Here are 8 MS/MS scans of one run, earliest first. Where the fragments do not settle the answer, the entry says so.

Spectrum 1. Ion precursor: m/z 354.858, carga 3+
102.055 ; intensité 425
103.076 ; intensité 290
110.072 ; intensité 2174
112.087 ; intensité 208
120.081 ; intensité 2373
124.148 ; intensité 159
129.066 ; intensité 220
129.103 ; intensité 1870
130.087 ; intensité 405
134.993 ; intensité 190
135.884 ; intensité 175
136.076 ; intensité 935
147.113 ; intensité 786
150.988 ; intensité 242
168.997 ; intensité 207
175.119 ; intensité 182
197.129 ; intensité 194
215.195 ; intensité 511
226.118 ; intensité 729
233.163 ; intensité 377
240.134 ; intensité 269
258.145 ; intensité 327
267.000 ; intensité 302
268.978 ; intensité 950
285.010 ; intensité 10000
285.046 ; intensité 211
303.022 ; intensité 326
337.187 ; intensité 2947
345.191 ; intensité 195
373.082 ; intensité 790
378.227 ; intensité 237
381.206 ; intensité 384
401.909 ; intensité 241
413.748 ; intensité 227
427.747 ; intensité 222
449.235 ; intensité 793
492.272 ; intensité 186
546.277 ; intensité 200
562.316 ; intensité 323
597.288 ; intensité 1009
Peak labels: nothing assigned
Best hit: not identified

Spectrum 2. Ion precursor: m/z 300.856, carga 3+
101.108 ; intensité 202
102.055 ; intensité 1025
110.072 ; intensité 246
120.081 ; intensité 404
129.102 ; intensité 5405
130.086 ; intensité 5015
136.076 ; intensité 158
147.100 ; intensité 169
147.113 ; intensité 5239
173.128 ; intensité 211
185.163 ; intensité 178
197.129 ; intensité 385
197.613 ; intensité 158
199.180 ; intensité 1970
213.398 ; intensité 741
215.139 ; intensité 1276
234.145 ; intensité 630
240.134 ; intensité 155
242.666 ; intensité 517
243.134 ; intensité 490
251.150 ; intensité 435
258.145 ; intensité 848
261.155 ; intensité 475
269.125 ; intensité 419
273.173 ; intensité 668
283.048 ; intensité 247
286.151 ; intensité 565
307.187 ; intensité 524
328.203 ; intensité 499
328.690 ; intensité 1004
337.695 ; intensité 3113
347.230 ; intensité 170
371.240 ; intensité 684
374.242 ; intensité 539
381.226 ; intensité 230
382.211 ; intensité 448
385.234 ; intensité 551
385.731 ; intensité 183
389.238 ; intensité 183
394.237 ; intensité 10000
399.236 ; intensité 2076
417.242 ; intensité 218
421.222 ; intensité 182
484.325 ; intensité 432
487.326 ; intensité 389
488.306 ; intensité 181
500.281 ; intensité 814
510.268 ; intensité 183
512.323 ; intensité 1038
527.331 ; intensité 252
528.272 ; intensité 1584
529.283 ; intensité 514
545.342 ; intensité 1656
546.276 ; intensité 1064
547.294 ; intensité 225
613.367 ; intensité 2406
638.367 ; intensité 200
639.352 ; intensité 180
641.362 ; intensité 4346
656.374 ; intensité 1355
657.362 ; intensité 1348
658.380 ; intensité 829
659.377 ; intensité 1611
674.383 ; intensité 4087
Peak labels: nothing assigned
Best hit: no reliable match

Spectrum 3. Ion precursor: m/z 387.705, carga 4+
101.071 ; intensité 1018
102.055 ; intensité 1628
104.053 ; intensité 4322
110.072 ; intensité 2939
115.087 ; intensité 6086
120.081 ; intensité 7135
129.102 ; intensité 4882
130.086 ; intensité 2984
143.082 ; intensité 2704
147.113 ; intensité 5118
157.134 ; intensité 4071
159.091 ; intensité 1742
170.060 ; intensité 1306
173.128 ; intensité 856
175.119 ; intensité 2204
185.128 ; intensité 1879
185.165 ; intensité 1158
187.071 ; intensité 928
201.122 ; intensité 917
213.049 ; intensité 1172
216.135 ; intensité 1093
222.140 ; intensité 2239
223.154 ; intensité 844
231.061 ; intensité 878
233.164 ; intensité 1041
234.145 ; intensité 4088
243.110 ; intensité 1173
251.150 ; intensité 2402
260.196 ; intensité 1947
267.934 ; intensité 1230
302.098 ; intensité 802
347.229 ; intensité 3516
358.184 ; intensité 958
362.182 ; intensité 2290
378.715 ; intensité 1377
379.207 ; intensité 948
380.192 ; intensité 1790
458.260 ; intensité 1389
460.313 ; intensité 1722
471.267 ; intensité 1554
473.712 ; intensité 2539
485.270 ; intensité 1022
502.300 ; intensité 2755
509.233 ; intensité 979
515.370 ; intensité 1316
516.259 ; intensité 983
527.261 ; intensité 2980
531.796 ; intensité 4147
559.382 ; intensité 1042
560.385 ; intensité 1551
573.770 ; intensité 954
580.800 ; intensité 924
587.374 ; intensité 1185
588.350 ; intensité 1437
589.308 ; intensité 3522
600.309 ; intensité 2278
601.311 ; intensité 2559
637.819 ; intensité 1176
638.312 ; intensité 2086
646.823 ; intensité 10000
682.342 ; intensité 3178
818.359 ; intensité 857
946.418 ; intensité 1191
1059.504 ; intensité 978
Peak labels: nothing assigned
Best hit: none found

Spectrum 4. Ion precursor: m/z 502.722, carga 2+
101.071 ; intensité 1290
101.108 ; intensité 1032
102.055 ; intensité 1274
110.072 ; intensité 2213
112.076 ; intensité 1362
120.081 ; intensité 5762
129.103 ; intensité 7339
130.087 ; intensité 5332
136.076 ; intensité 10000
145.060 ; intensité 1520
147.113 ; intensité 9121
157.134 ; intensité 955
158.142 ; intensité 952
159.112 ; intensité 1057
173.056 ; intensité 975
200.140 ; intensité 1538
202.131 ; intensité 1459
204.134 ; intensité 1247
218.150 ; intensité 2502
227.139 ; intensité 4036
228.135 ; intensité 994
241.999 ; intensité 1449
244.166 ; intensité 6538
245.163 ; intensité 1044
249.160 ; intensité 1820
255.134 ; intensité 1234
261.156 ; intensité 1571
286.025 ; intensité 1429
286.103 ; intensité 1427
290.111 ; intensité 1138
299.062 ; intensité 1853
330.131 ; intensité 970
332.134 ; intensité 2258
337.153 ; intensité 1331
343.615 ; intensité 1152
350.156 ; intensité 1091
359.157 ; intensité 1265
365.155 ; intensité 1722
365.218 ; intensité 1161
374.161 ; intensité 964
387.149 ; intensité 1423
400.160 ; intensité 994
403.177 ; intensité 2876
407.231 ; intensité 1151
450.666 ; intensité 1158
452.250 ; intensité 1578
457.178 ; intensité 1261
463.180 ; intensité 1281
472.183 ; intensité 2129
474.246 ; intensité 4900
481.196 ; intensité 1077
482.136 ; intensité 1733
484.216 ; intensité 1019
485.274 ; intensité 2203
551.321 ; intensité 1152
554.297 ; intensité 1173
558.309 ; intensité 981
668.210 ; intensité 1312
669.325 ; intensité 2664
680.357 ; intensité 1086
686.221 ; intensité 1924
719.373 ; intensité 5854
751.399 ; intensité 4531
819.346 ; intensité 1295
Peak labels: nothing assigned
Best hit: no confident match

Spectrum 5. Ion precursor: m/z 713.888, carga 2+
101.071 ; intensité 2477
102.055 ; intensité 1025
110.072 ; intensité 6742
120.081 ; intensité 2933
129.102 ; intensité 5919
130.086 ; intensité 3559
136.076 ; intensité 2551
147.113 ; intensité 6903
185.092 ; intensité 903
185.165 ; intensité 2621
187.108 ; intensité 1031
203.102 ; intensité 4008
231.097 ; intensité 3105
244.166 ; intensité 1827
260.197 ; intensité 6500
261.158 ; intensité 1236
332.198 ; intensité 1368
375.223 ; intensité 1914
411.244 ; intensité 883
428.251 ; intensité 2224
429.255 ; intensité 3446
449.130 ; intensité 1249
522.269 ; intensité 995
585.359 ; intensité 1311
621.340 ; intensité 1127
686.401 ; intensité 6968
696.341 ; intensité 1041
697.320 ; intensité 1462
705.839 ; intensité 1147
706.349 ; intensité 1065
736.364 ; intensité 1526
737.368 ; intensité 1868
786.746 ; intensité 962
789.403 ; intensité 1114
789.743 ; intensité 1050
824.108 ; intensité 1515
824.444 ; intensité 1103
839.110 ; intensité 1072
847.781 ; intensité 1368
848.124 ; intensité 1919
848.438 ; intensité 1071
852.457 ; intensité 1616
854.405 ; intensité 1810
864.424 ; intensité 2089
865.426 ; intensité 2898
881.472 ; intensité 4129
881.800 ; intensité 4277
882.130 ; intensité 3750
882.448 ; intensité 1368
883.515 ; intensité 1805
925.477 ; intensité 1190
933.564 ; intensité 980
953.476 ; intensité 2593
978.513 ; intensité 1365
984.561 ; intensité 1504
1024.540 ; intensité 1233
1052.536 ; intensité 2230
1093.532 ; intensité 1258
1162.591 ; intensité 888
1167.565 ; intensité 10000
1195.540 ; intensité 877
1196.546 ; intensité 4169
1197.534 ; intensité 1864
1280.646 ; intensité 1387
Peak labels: 147.113: y1 | 260.197: y2 | 375.223: y3 | 696.341: b6 | 854.405: b8 | 953.476: b9 | 1052.536: b10 | 1167.565: b11 | 1280.646: b12 | 129.102: y1-H2O | 130.086: y1-NH3 | 925.477: a9 | 1024.540: a10 | 101.071: imm(Q) | 102.055: imm(E)
Best hit: (pyro)-QLERGEASVVDLK (prob. 60%); alternatively another sequence or form (prob. 40%)
Likely co-fragmented peptide: TECDIQDVEFAR/2 at m/z 713.32, with 231.097: b2 | 522.269: y4 | 621.340: y5 | 736.364: y6 | 864.424: y7 | 1195.540: y10

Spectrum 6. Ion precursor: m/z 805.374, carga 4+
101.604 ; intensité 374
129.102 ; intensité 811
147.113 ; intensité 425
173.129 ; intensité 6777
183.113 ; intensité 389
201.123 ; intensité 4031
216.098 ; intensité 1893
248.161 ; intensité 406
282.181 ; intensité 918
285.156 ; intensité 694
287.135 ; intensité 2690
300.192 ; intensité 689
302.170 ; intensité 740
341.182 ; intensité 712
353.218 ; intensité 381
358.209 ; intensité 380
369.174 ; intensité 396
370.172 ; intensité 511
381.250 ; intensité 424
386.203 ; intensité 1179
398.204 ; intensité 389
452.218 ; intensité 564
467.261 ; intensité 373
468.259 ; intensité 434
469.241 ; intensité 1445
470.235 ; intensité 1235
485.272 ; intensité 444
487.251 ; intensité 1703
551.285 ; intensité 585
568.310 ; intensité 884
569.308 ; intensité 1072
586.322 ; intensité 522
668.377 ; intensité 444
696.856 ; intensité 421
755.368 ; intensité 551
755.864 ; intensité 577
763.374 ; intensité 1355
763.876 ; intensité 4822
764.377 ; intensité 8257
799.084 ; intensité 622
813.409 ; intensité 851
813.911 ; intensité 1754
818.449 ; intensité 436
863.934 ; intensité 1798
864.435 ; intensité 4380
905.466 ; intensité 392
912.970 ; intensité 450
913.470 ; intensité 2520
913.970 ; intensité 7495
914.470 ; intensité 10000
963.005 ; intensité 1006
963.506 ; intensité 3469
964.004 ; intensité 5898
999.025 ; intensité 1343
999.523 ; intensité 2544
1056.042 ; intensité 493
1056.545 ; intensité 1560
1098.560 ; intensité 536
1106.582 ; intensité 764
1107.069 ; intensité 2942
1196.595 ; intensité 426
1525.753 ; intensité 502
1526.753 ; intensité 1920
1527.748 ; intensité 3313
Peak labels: nothing assigned
Best hit: no peptide assigned

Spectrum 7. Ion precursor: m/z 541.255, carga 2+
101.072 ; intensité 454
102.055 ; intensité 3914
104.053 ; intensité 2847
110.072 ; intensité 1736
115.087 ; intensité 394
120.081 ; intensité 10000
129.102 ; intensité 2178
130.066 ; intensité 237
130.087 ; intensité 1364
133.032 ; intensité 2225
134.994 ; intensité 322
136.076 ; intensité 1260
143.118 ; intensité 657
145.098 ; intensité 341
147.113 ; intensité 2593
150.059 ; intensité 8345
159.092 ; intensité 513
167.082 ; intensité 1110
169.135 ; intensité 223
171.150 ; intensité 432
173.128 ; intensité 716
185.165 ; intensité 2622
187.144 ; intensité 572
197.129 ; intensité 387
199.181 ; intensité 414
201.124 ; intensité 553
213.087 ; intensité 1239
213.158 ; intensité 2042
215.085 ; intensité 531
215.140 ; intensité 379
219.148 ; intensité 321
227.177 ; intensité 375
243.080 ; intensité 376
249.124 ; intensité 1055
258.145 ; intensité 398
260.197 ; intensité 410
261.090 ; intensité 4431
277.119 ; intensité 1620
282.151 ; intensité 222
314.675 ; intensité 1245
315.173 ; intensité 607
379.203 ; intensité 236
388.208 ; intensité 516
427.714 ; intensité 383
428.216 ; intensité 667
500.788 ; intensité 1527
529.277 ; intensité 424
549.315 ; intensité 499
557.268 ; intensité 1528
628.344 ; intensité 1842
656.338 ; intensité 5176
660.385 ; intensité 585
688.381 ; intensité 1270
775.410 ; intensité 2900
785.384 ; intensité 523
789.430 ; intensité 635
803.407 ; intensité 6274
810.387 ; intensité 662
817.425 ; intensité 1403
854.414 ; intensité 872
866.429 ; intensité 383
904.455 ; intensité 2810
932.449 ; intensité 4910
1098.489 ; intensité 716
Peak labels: nothing assigned
Best hit: no reliable match

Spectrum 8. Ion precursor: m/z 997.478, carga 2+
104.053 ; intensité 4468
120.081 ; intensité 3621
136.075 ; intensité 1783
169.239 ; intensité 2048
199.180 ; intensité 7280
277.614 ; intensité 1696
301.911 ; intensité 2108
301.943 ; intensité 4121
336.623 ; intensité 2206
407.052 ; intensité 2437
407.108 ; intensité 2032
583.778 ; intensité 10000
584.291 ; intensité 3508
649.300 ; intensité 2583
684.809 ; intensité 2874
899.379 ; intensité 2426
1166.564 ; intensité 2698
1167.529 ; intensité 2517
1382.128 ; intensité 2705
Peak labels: nothing assigned
Best hit: not identified

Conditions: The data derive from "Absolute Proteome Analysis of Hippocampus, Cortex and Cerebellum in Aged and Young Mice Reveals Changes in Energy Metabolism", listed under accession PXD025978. Sampled organism(s): Mus musculus. Sample details: strain: C57BL/10J; extract: SDS lysate, MED FASP LysC and trypsin digest. Proteolysis was carried out with trypsin. Fragment spectra were generated by HCD and measured on Q Exactive HF.